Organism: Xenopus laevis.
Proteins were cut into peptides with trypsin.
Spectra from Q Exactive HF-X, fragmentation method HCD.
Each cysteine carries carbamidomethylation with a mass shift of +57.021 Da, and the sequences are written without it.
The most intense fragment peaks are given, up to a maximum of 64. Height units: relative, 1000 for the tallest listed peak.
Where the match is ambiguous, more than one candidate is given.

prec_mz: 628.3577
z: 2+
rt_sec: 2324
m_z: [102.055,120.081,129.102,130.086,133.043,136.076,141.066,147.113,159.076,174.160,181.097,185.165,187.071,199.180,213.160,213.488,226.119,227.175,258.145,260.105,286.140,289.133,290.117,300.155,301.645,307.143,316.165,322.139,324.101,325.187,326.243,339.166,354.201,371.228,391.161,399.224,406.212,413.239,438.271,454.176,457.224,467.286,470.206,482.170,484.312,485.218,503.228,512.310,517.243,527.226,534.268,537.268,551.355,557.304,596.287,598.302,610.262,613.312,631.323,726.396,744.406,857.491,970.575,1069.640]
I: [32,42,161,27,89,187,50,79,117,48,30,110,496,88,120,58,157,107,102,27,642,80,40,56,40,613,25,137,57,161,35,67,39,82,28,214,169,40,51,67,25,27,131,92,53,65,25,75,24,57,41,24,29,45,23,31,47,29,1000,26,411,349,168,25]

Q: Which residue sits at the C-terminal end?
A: Lysine, K.

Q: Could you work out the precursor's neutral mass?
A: The m/z less the proton mass (1.00728), all multiplied by 2, is 1254.701 Da.

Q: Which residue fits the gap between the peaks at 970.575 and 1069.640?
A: The interval measures 99.065 and matches valine (V), residue mass 99.068.

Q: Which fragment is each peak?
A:
| m/z | ion |
|---|---|
| 147.113 | y1 |
| 307.143 | y2 |
| 406.212 | y3 |
| 534.268 | y4 |
| 631.323 | y5 |
| 316.165 | y5++ |
| 744.406 | y6 |
| 857.491 | y7 |
| 970.575 | y8 |
| 1069.640 | y9 |
| 187.071 | b2 |
| 286.140 | b3 |
| 399.224 | b4 |
| 512.310 | b5 |
| 129.102 | y1-H2O |
| 130.086 | y1-NH3 |
| 289.133 | y2-H2O |
| 290.117 | y2-NH3 |
| 517.243 | y4-NH3 |
| 159.076 | a2 |
| 258.145 | a3 |
| 371.228 | a4 |
| 484.312 | a5 |
| 185.165 | internal-VI-CO |
| 199.180 | internal-II-CO |
| 213.160 | internal-VI |
| 226.119 | internal-PQ |
| 227.175 | internal-II |
| 260.105 | internal-VC |
| 325.187 | internal-PQV |
| 326.243 | internal-VII |
| 438.271 | internal-LPQV |
| 485.218 | internal-PQVC |
| 102.055 | E immonium |
| 133.043 | C(cam) immonium |

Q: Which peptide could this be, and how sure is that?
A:
#1 GEVIILPQVCK - 99%

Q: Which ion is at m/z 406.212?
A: Ion: y3. m/z: 406.212. Corresponds to the last 3 residues (VCK), charge 1+.

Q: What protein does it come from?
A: Pentraxin family member (LOC108700683, A0A8J1LQH2), residues 209 to 219; the same sequence is also encoded elsewhere (other genes: 2).